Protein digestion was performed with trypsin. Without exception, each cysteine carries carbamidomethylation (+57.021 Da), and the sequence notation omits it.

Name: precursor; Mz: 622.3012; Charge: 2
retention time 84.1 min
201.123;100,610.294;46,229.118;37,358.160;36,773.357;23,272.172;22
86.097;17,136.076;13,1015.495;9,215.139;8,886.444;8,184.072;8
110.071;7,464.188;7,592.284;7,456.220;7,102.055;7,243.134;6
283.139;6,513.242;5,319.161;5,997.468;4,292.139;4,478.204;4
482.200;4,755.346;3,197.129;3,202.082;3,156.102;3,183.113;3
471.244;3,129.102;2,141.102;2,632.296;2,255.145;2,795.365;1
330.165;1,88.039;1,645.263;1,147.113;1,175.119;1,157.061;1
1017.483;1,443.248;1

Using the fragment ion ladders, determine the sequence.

The precursor's neutral mass is 1242.588 Da, given m/z 622.3012 and charge 2+.

Reading the y ions from the C-terminus, with water plus a proton (19.018) as the start:
y1 147.113: +128.095 = K
y3 319.161: +172.048 = perhaps D + G (order unknown)
y4 456.220: +137.059 = H
y5 513.242: +57.022 = G
y6 610.294: +97.052 = P
y7 773.357: +163.063 = Y
y8 886.444: +113.087 = L/I
Last y -> MH+ (whole peptide): 357.15 = a stretch that the mass alone does not identify

Stepping through the b ions from the N-terminus, beginning from a proton (1.007):
b2 229.118: +228.111 = perhaps D + L/I, or E + V, or M + P (order unknown)
b3 358.160: +129.042 = E
b4 471.244: +113.084 = L/I

These steps get as far as (228.111 Da)ELYPGH(172.048 Da)K, leaving the gaps open. Each L may be isoleucine.

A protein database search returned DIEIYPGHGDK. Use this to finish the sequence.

DI weighs 228.111, for the gap of 228.111.
GD weighs 172.048, for the gap of 172.048.
Whole peptide: calculated 1242.588 Da, measured 1242.588.

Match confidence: secure, 99%
Explained peaks: a2 201.123, y6 610.294, b2 229.118, b3 358.160, y7 773.357, L/I immonium 86.097, Y immonium 136.076, int. IE-CO 215.139, y8 886.444, H immonium 110.071, int. PGHGD 464.188, y6-H2O 592.284, y4 456.220, E immonium 102.055, int. IE 243.134, y5 513.242, y3 319.161, y9-H2O 997.468, int. PGH 292.139, y7-H2O 755.346, b4 471.244, y1-H2O 129.102, a3 330.165, a1 88.039, y1 147.113, a4 443.248